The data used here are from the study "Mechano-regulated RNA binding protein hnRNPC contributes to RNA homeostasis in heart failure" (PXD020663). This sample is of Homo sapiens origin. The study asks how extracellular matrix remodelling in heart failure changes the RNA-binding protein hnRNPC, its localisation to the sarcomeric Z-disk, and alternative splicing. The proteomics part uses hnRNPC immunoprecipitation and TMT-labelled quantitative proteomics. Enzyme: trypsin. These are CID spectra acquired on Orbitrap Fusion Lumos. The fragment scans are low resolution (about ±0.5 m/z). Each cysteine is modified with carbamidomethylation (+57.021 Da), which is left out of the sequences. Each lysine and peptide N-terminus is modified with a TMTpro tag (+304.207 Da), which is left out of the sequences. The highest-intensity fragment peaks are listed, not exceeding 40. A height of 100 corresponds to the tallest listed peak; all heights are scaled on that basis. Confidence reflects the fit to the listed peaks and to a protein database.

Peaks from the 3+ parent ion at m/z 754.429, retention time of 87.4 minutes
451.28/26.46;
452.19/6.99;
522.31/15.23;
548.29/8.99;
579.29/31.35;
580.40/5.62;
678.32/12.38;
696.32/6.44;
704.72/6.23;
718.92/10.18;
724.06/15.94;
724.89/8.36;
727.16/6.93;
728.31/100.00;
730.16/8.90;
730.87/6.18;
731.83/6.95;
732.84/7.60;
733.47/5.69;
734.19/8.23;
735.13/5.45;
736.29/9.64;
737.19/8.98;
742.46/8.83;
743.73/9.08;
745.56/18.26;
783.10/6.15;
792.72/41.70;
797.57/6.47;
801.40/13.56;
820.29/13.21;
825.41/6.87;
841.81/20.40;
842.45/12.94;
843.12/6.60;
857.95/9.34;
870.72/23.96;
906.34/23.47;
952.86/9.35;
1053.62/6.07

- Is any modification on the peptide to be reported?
  Yes, namely oxidation on M11.

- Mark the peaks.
  451.28 is y1, 452.19 is y1+i, 522.31 is y2, 579.29 is y3, 580.40 is y3+i, 678.32 is y4, 718.92 is b10^2, 727.16 is y11^2, 792.72 is b11^2, 825.41 is y5, 841.81 is b12^2, 857.95 is y13^2, 870.72 is b13^2, 906.34 is b14^2, 1053.62 is y7

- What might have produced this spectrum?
  LEVYQSIADLM[Oxidation]VGAK
Confidence: 99%
Next best: n/a

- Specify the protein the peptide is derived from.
  Myosin-binding protein C, cardiac-type (MYBPC3, Q14896), residues 545 to 559.

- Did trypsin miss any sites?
  No missed sites.

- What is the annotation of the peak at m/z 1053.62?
  mz=1053.62; ion=y7; description=the last 7 residues (DLMVGAK), charge 1+